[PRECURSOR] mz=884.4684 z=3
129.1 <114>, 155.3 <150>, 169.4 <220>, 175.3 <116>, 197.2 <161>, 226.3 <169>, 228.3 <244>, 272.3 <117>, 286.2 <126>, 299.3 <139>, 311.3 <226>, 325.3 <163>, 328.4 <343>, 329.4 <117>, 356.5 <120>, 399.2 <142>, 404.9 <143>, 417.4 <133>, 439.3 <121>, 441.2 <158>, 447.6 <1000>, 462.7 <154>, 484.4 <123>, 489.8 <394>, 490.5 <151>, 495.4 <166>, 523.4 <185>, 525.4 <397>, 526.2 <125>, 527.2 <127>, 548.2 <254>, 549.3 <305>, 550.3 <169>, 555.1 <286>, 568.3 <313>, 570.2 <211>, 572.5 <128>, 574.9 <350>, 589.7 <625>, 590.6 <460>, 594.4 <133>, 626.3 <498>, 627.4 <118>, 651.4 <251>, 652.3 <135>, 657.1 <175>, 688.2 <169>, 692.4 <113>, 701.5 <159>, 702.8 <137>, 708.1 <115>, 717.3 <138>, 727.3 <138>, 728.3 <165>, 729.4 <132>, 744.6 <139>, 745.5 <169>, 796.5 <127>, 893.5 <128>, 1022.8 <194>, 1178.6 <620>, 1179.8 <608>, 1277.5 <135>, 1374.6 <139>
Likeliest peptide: AVQGGAAAPVVGAVQPVPGMPPMPQAPR as its M+1 isotope
Match confidence: 0.80
Also possible: AVQGGAAAPVVGAVQ(deam)PVPGMPPMPQAPR - 0.10
Either deamidation, or the instrument picked a heavier isotope.
Protein match: U1 small nuclear ribonucleoprotein A (Snrpa, Q62189)
Organism: Mus musculus
Matched peaks, taking the likeliest candidate: 447.6 = y8++ | 589.7 = y11++ | 1178.6 = y11+ | 626.3 = b8+ | 525.4 = b13++ | 489.8 = b12++ | 574.9 = b14++ | 568.3 = y5+ | 555.1 = b7+ | 1374.6 = y13+ | 299.3 = b3+ | 1277.5 = y12+ | 893.5 = y8+ | 796.5 = y7+ | 484.4 = b6+ | 627.4 = b8+ iso1 | 272.3 = y2+ | 175.3 = y1+

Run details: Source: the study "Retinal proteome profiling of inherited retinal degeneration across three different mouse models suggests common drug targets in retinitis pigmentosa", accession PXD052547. Species of origin: Mus musculus. The study profiles the retinal proteome of three inherited retinal degeneration mouse models (rd10, RhoP23H/WT and Rpe65 knockout) against age- and sex-matched wild-type mice to find shared disease pathways and drug targets in retinitis pigmentosa. Cohorts were raised at two institutions and measured in three facilities with data-dependent or data-independent acquisition. The runs here are P23H heterozygous retinas from one data-dependent acquisition cohort. Sample details: material: retina; genotype: RhoP23H/WT heterozygous; health: retinitis pigmentosa model (autosomal dominant). Proteins were digested with trypsin. Which instrument and fragmentation? Orbitrap Fusion Lumos and HCD. The fragment scans are low resolution (about ±0.5 m/z).